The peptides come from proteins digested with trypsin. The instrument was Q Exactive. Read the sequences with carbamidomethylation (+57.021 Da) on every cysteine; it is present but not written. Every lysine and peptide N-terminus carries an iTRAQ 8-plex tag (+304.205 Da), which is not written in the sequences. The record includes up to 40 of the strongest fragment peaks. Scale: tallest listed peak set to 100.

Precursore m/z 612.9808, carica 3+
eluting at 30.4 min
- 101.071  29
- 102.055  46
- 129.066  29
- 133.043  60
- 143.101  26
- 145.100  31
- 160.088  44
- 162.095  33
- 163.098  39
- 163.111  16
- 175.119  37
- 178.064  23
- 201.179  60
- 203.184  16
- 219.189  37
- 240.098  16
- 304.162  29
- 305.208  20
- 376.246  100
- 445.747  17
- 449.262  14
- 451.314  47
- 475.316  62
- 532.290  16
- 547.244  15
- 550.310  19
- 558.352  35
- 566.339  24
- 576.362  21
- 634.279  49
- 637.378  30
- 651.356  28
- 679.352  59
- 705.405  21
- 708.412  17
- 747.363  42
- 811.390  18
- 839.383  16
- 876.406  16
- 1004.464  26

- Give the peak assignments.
  376.246 = b1; 475.316 = b2; 634.279 = y5; 102.055 = imm(E); 747.363 = y6; 175.119 = y1; 558.352 = b3-H2O; 101.071 = imm(Q); 304.162 = y2; 1004.464 = y9; 576.362 = b3; 705.405 = b4; 876.406 = y7; 547.244 = y4

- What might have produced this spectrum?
  AVTEQGAELSNEER (prob. 99%)

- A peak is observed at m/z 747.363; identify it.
  m/z 747.363 corresponds to y6, i.e. the last 6 residues (LSNEER), charge 1+.

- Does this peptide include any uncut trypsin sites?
  No missed cleavages.

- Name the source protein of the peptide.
  14-3-3 protein theta (YWHAQ, P27348), residues 28 to 41.